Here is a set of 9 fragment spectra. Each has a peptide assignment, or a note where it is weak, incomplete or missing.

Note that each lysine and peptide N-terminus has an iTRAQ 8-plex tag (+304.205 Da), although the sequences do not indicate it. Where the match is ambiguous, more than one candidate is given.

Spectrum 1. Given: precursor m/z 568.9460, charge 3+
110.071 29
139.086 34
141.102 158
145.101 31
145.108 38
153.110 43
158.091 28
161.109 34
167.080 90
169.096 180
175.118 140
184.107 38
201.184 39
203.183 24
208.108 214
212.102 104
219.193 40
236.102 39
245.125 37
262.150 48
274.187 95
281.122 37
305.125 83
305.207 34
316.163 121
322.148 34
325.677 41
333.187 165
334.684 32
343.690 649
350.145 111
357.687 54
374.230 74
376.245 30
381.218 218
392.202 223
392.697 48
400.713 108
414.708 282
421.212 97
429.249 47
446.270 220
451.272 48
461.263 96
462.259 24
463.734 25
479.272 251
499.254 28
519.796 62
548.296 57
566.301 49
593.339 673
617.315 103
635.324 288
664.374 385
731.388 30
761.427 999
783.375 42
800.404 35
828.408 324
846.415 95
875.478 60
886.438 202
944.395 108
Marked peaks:
internal PA-CO	141.102
y1-NH3	158.091
internal PA	169.096
y1	175.118
internal PN-CO	184.107
internal PN	212.102
y2-NH3	245.125
y2	262.150
y3-NH3	316.163
y3	333.187
y7++	381.218
y4-NH3	429.249
y4	446.270
b2-H2O	461.263
b2	479.272
b3-H2O	548.296
b3	566.301
y5	593.339
b4-H3PO4	635.324
y6	664.374
y7	761.427
b6-H3PO4	846.415
y8	875.478
b6	944.395
Likeliest peptide: SSSS(+79.97)PNPAFLASR [high]
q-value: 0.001
Neutral mass: 1703.816 Da

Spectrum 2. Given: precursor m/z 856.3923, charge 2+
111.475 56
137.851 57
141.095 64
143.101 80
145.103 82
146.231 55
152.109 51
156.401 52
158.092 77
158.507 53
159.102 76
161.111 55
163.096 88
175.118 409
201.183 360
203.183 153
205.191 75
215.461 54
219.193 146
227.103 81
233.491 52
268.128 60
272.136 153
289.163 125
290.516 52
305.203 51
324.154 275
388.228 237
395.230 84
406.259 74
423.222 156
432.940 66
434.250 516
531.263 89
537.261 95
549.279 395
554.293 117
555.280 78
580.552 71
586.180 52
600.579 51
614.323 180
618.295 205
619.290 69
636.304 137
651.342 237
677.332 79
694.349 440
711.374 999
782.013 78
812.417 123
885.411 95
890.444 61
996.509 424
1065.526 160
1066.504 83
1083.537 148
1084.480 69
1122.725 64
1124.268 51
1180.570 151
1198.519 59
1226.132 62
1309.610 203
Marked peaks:
y1-NH3	158.092
y1	175.118
internal PE	227.103
y2-NH3	272.136
y2	289.163
internal PPE	324.154
y3	388.228
a1	406.259
internal PPEV	423.222
b1	434.250
b2-H2O	531.263
internal PPEVN	537.261
b2	549.279
y5	614.323
b3-H3PO4	618.295
y6-NH3	694.349
y6	711.374
y7	812.417
y9	996.509
y10-H3PO4	1065.526
Likeliest peptide: EDS(+79.97)PSTPPEVNR [moderate]; EDSPS(+79.97)TPPEVNR [very low]
The fragments leave the site open.
Neutral mass: 1710.770 Da

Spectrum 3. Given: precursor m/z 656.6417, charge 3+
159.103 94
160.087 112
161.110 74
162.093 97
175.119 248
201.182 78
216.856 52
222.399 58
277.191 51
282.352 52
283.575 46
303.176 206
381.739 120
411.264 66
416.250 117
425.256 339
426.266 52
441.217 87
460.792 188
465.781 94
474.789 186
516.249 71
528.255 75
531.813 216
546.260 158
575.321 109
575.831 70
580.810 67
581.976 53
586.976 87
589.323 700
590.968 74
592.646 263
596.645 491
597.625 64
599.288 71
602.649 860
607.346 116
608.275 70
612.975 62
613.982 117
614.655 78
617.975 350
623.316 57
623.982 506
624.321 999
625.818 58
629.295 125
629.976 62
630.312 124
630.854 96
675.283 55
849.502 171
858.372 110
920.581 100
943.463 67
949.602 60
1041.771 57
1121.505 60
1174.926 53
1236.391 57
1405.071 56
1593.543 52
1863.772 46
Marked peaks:
y1	175.119
y2	303.176
b4++	381.739
b5-H2O++	416.250
b5++	425.256
b6-H2O++	465.781
b6++	474.789
b7++	531.813
y5-H3PO4	546.260
b8-NH3++	580.810
b8++	589.323
precursor-H3PO4+++	623.982
precursor-H3PO4+++ 13C	624.321
b5	849.502
Likeliest peptide: RSLTSVNDM(+15.99)SSS(+79.97)QR [low]; RSLTSVNDM(+15.99)SS(+79.97)SQR [very low]; RSLTSVNDM(+15.99)S(+79.97)SSQR [very low]
The fragments leave the site open.
Neutral mass: 1966.903 Da

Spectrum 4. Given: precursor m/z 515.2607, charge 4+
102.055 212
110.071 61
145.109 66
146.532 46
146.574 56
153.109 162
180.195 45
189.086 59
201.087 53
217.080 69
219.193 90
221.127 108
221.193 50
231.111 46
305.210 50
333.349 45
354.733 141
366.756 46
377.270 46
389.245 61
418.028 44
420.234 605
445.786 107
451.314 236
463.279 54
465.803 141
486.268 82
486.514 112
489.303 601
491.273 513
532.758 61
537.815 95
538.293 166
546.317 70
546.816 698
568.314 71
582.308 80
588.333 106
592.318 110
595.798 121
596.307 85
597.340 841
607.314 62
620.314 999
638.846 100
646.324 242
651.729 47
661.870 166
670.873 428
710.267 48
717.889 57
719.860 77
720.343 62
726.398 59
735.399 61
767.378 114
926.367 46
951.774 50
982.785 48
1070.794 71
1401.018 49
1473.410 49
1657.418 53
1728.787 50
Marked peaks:
imm E	102.055
internal TD-CO	189.086
internal AE	201.087
internal TD	217.080
whole tag	305.210
y3++	354.733
y4-H3PO4++	389.245
b1	420.234
y5-H3PO4++	445.786
y1	451.314
a2	463.279
y5-NH3++	486.268
y6-H3PO4++	489.303
b2	491.273
y6++	538.293
y7-H3PO4++	546.816
a3	592.318
y7++	595.798
y8-H3PO4++	597.340
b3	620.314
y8++	646.324
y9-H3PO4++	670.873
y9++	719.860
y10-H3PO4++	735.399
b4	767.378
Likeliest peptide: DAEFTDSLS(+79.97)TRK [high]
Neutral mass: 2057.014 Da

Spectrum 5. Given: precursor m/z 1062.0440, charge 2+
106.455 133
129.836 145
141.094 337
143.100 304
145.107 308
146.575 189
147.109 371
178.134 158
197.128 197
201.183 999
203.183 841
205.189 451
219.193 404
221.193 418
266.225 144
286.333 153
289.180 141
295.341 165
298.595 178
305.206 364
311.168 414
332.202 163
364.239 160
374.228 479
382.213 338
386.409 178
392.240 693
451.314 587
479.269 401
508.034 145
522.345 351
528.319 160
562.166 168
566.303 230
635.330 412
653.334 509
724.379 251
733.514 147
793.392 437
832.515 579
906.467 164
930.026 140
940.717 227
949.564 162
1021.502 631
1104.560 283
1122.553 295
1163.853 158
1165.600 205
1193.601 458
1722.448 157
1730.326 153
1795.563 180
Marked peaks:
internal PVN	311.168
a1	364.239
b1	392.240
y1	451.314
b2	479.269
y2	522.345
b3	566.303
b4-H2O	635.330
b4	653.334
b5	724.379
b6-H3PO4	793.392
y5	832.515
b7-H3PO4	906.467
b8-H3PO4	1021.502
b9-H3PO4	1122.553
b10-H3PO4	1193.601
Likeliest peptide: SSSSAS(+79.97)LDTAPVNAK [high]
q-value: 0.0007
Neutral mass: 2122.073 Da

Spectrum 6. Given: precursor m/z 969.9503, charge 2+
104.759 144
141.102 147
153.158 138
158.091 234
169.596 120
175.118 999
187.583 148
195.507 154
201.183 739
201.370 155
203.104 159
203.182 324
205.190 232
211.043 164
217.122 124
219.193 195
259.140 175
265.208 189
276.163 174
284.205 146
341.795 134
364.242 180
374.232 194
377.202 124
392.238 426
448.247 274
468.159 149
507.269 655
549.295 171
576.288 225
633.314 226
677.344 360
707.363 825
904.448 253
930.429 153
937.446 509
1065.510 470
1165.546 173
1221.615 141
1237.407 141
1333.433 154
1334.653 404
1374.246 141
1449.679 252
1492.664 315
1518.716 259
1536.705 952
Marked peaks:
y1-NH3	158.091
y1	175.118
y2-NH3	259.140
y2	276.163
a1	364.242
b1	392.238
y4	448.247
b2	507.269
y5	549.295
b3-H3PO4	576.288
y12++	633.314
b4-H3PO4	677.344
y7	707.363
b6-H3PO4	904.448
y9	937.446
y10	1065.510
y13-H3PO4	1334.653
y14-H3PO4	1449.679
Likeliest peptide: SDS(+79.97)TVQTEGTTATTR [moderate]; SDST(+79.97)VQTEGTTATTR [very low]
The fragments leave the site open.
Neutral mass: 1937.886 Da

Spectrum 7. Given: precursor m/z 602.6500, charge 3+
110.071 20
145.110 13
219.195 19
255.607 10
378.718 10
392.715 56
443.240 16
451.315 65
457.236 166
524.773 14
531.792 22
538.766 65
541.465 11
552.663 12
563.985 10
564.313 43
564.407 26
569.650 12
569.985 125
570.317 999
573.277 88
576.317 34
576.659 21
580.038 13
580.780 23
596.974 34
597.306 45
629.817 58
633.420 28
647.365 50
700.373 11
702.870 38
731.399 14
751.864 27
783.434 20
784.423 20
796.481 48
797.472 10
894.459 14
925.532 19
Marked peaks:
imm H	110.071
b4++	392.715
y1	451.315
precursor-H3PO4+++	569.985
precursor-NH3+++	596.974
precursor-NH3+++ 13C	597.306
y3-H3PO4	633.420
b3	647.365
y3	731.399
b4	784.423
y4-H3PO4	796.481
y4	894.459
Likeliest peptide: NVEHQYS(+79.97)LK [very high]
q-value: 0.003
Neutral mass: 1804.928 Da

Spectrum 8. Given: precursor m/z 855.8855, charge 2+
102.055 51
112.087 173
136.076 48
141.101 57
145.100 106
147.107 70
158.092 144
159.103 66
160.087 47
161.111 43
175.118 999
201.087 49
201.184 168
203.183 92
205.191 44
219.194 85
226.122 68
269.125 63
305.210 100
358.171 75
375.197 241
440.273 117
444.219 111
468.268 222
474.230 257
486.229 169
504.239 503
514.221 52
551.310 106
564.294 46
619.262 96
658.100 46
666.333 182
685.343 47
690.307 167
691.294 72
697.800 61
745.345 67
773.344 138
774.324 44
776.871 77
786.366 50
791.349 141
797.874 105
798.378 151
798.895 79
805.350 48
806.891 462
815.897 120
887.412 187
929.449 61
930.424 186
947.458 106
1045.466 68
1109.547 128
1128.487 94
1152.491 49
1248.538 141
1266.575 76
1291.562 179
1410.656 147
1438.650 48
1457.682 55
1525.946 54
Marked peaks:
imm E	102.055
imm R-NH3	112.087
imm Y	136.076
y1-NH3	158.092
y1	175.118
internal EA	201.087
whole tag	305.210
y3-NH3	358.171
y3	375.197
a1	440.273
internal DTRA	444.219
b1	468.268
y8++	474.230
y4-H2O	486.229
y4	504.239
b2-H3PO4	551.310
y5	619.262
b3-H3PO4	666.333
y6	690.307
precursor-H3PO4++	806.891
y8-H2O	929.449
y8-NH3	930.424
y8	947.458
y9-NH3	1045.466
b7-H3PO4	1109.547
b10-H3PO4	1438.650
Likeliest peptide: YT(+79.97)DTRADEAER [very high]
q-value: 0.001
Neutral mass: 1709.756 Da

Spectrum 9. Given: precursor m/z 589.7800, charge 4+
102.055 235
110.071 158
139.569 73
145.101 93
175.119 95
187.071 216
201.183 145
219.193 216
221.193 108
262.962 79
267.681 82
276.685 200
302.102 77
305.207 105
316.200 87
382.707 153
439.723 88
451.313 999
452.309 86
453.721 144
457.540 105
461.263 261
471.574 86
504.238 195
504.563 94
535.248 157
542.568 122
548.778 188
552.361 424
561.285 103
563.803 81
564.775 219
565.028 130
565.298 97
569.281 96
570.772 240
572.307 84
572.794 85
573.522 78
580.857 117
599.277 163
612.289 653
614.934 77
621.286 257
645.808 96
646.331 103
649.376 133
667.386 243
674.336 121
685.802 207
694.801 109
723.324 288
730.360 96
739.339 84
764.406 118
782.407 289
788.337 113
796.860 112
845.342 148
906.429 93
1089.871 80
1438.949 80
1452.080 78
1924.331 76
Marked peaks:
imm E	102.055
imm H	110.071
internal GE	187.071
y2-H2O++	267.681
y2++	276.685
whole tag	305.207
y4-H2O++	382.707
y1	451.313
b5++	453.721
b2-H3PO4	461.263
b6++	535.248
y2	552.361
b7++	570.772
b8-H3PO4++	572.307
b8-H2O++	612.289
b8++	621.286
b9-H3PO4++	645.808
y3-H2O	649.376
y3	667.386
b10-H3PO4++	674.336
b9-H2O++	685.802
b9++	694.801
b10++	723.324
y4-H2O	764.406
y4	782.407
b12++	845.342
b5	906.429
Likeliest peptide: SS(+79.97)PIHYATM(+15.99)GEDDTK [moderate]; S(+79.97)SPIHYATM(+15.99)GEDDTK [very low]
The fragments leave the site open.
Neutral mass: 2355.091 Da

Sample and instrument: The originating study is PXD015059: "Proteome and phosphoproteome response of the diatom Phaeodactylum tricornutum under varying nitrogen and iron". Sample species: Phaeodactylum tricornutum. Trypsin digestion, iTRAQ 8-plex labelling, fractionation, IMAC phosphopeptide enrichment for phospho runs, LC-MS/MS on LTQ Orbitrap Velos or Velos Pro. Cleaved with trypsin. These spectra were measured on LTQ Orbitrap Velos.